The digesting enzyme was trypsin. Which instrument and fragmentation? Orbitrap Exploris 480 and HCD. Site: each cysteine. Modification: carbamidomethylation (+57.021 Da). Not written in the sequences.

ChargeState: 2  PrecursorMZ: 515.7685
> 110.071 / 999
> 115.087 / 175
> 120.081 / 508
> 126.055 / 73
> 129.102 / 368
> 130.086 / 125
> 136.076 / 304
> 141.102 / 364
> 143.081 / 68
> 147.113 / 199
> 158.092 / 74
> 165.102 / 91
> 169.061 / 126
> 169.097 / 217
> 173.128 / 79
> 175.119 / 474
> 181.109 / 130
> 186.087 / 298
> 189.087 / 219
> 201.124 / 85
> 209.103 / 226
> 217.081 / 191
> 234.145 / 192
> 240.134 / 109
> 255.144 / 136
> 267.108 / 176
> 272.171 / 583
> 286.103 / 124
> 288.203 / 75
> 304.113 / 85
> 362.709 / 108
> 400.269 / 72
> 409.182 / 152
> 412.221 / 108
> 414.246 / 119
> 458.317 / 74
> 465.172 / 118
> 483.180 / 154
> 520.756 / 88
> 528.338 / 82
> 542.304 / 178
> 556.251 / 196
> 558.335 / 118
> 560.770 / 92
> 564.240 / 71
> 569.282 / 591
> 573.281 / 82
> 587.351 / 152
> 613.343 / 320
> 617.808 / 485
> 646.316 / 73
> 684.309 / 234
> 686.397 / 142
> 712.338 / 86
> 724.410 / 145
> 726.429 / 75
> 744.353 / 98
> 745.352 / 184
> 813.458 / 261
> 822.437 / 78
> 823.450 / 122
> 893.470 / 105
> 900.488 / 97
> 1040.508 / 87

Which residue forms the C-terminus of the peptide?
Lysine, K.

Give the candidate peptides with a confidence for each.
HAEAFQISK, probability 99%

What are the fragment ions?
110.071 [imm(H)] | 120.081 [imm(F)] | 129.102 [y1-H2O] | 130.086 [y1-NH3] | 147.113 [y1] | 181.109 [a2] | 209.103 [b2] | 234.145 [y2] | 409.182 [b4] | 556.251 [b5] | 684.309 [b6] | 822.437 [y7] | 893.470 [y8]
Probably mixed in: SESLAQAAPR, 2+, precursor 515.27. Ions: 175.119 [y1] | 217.081 [b2] | 272.171 [y2] | 304.113 [b3] | 414.246 [y4] | 542.304 [y5] | 613.343 [y6] | 726.429 [y7] | 813.458 [y8]